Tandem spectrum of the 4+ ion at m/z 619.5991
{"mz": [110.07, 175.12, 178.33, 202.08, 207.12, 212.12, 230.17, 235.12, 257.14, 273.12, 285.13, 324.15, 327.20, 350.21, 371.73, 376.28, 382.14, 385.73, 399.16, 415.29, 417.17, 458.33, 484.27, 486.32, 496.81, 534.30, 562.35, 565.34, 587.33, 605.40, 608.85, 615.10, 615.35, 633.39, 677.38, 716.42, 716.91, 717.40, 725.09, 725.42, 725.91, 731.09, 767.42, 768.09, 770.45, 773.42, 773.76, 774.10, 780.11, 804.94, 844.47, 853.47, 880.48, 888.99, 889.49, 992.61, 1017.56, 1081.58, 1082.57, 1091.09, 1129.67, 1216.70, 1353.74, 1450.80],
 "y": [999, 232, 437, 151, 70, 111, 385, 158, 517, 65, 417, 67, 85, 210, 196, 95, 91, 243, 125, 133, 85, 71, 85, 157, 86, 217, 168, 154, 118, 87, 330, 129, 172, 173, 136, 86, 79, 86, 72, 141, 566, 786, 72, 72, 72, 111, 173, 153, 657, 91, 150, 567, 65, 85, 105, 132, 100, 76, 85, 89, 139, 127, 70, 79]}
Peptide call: HFGK(+229.16)APGTPHSHTK(+229.16)PYVR
Est. probability: 99%
Modifications: a TMT 6/10/11-plex tag on K4 and a TMT 6/10/11-plex tag on K14
Molecular formula: C108[13C]8H177N31[15N]2O27
Calculated monoisotopic mass: 2474.3701 Da
Explained intensity: 75%
Backbone bonds with an ion: 12 of 17
Protein match: Large ribosomal subunit protein eL18 (RPL18, Q07020)
Location: 151-168
Organism: Homo sapiens
Marked peaks: H immonium (110.07) | y16(3+) (731.09) | y17(3+) (780.11) | y13(2+) (853.47) | y10(2+) (725.91) | a2 (257.14) | b2 (285.13) | cleaved tag (230.17) | y8(2+) (608.85) | b5(2+) (385.73) | y1 (175.12) | y4 (534.30) | b4(2+) (350.21) | internal FGK(+229.16)A (633.39) | parent-NH3(4+) (615.35) | internal FGK(+229.16) (562.35) | internal PH (235.12) | internal GK(+229.16)A (486.32) | y7(2+) (565.34) | y13-H2O(2+) (844.47) | y7 (1129.67) | y9(2+) (677.38) | internal GK(+229.16) (415.29) | y6 (992.61) | parent-H2O(4+) (615.10) | y8 (1216.70) | y14(2+) iso1 (889.49) | y12(2+) (804.94) | y10-NH3(2+) (717.40) | y6(2+) (496.81) | y14(2+) (888.99) | y10 (1450.80) | y10-H2O(2+) (716.91) | y11-H2O(2+) (767.42) | b5 (770.45) | internal PH-CO (207.12) | y9 (1353.74) | b3-H2O (324.15) | y14-NH3(2+) (880.48)

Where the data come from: The sample was sourced from Homo sapiens. Experimental condition: material: cultured cells. Protease: trypsin. Instrument = Orbitrap Fusion Lumos; fragmentation = HCD.